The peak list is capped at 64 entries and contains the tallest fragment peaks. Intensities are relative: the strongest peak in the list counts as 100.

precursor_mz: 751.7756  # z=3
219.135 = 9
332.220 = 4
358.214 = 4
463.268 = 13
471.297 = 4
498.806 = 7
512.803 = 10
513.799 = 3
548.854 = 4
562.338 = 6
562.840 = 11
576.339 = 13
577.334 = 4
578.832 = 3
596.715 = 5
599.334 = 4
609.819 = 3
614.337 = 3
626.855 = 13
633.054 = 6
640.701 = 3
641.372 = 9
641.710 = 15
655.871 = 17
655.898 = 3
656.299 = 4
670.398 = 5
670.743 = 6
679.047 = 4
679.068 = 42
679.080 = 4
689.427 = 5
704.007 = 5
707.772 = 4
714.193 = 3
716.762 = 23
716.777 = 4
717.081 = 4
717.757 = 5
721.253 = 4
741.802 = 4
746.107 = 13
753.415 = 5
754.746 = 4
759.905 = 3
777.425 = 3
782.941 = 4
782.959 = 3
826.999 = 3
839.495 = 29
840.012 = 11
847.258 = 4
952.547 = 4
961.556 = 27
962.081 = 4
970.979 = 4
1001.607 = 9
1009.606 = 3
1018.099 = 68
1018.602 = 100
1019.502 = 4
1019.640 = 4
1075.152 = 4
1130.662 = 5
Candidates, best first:
  KPNMKNIVVVEGVRIPFLLS, fairly high, 90%
Mods: none | Chemical formula: C104H177N27O26S | Theoretical neutral mass: 2252.3079 Da | Error: -1.3 ppm | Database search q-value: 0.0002 | Protein match: Trifunctional enzyme subunit beta, mitochondrial (Hadhb, Q99JY0) | Protein positions: 49-68
Annotation: 219.135 is y2; 332.220 is y3; 358.214 is internal IPF; 463.268 is b8(2+); 471.297 is internal IPFL; 512.803 is b9(2+); 562.338 is b10(2+); 576.339 is y5; 599.334 is b5; 626.855 is b11(2+); 655.898 is y12-H2O(2+); 689.427 is y6; 746.107 is parent-NH3(3+); 782.959 is b14(2+); 839.495 is b15(2+); 952.547 is b17-H2O(2+); 961.556 is b17(2+); 1001.607 is y9; 1018.099 is b18(2+); 1018.602 is b18(2+) iso1; 1130.662 is y10

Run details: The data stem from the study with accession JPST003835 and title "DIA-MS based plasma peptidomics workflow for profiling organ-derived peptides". Sample from Mus musculus. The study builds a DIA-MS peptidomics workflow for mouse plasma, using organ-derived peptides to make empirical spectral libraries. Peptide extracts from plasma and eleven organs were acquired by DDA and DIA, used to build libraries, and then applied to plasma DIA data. Experimental condition: material: liver; extract: endogenous peptide extract. Sample preparation did not include digestion with a protease. These spectra were measured on timsTOF HT.